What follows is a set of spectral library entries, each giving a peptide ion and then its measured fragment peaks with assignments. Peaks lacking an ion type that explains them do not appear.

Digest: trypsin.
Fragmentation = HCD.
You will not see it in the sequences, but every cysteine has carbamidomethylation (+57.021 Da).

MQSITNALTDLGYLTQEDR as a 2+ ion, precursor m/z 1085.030
[173.128] 6 (int SI-CO)
[175.119] 25 (y1)
[198.087] 2 (int QS-H2O)
[201.123] 6 (int SI)
[215.138] 2 (int IT)
[216.097] 12 (int QS)
[243.080] 8 (b2-NH3)
[260.106] 46 (b2)
[287.134] 10 (int TNA)
[290.145] 15 (y2)
[299.170] 2 (int NAL)
[302.171] 8 (int SIT)
[311.171] 7 (int QSI-H2O)
[329.127] 45 (b3-H2O)
[329.183] 2 (int QSI)
[347.138] 39 (b3)
[400.220] 9 (int ITNA)
[419.188] 12 (y3)
[442.212] 14 (b4-H2O)
[529.238] 2 (y4-H2O)
[543.260] 3 (b5-H2O)
[547.246] 11 (y4)
[648.293] 31 (y5)
[658.291] 7 (b6-NH3)
[728.345] 6 (b7-H2O)
[729.326] 12 (b7-NH3)
[746.349] 12 (b7)
[761.378] 28 (y6)
[842.407] 6 (b8-NH3)
[859.439] 3 (b8)
[924.442] 17 (y7)
[964.439] 3 (y8-NH3)
[981.463] 75 (y8)
[1076.504] 2 (prec-NH3(2+))
[1094.544] 61 (y9)
[1209.574] 41 (y10)
[1292.615] 5 (y11-H2O)
[1293.598] 3 (y11-NH3)
[1310.620] 100 (y11)
[1405.702] 3 (y12-H2O)
[1423.705] 67 (y12)
[1494.745] 40 (y13)
[1608.781] 34 (y14)
[1609.788] 39 (y14 13C)
[1691.837] 2 (y15-H2O)
[1692.817] 10 (y15-NH3)
[1709.837] 50 (y15)
[1710.836] 65 (y15 13C)
[1822.919] 7 (y16)
Match confidence: 99%

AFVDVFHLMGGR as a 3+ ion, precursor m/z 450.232
[158.093] 2 (y1-NH3)
[175.118] 5 (y1)
[187.107] 20 (int VD-CO)
[191.118] 100 (a2)
[215.102] 25 (int VD)
[219.112] 22 (b2)
[219.149] 24 (int FV-CO)
[223.154] 6 (int HL-CO)
[232.141] 3 (y2)
[247.143] 4 (int FV)
[251.150] 13 (int HL)
[285.134] 22 (int FH)
[289.162] 16 (y3)
[314.171] 18 (int VDV)
[335.675] 48 (y6(2+))
[384.203] 4 (int VFH)
[398.218] 7 (int FHL)
[409.207] 24 (y7(2+))
[420.202] 59 (y4)
[458.745] 6 (y8(2+))
[499.226] 11 (int DVFH)
[516.257] 37 (y9(2+))
[533.286] 97 (y5)
[565.791] 19 (y10(2+))
[670.344] 81 (y6)
[817.413] 41 (y7)
[916.488] 6 (y8)
[1031.510] 18 (y9)
Match confidence: 99%